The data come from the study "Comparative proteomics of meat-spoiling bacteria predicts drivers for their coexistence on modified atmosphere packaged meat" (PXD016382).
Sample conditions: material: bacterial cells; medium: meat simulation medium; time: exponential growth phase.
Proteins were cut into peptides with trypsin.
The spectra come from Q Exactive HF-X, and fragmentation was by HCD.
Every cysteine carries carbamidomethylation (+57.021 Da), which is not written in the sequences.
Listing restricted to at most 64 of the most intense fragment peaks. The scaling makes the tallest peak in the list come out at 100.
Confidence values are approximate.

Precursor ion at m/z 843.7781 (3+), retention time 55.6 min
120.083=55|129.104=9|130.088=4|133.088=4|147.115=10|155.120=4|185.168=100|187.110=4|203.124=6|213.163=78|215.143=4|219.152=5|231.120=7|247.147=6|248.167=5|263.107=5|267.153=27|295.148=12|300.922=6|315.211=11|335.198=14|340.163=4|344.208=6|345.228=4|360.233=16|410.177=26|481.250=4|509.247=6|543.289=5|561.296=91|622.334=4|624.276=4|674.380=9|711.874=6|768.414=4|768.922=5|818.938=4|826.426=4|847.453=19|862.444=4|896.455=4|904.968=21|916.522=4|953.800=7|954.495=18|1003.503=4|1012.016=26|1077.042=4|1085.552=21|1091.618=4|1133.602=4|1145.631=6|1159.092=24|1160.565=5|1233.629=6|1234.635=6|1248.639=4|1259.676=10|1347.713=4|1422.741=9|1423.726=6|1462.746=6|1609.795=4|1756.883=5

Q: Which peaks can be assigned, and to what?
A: 120.083 immonium F; 129.104 y1-H2O+; 130.088 y1-NH3+; 147.115 y1+; 185.168 a2+; 213.163 b2+; 215.143 int(TL); 219.152 int(VF-CO); 247.147 int(VF); 248.167 y2+; 263.107 int(FD); 267.153 int(FF-CO); 295.148 int(FF); 335.198 y3+; 360.233 b3+; 410.177 int(FFD); 509.247 int(VFFD); 543.289 y5-H2O+; 561.296 y5+; 622.334 b5+; 674.380 y6+; 711.874 y12++; 768.414 y13++; 768.922 y13++ iso1; 818.938 y14++; 847.453 y15++; 896.455 y16-NH3++; 904.968 y16++; 916.522 y8+; 954.495 y17++; 1003.503 y18-NH3++; 1012.016 y18++; 1077.042 y19-NH3++; 1085.552 y19++; 1145.631 y10+; 1159.092 y20++; 1259.676 y11+; 1422.741 y12+

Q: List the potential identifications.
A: {"IVFFDVDGTLYNTQNKIPESTK": "99%"}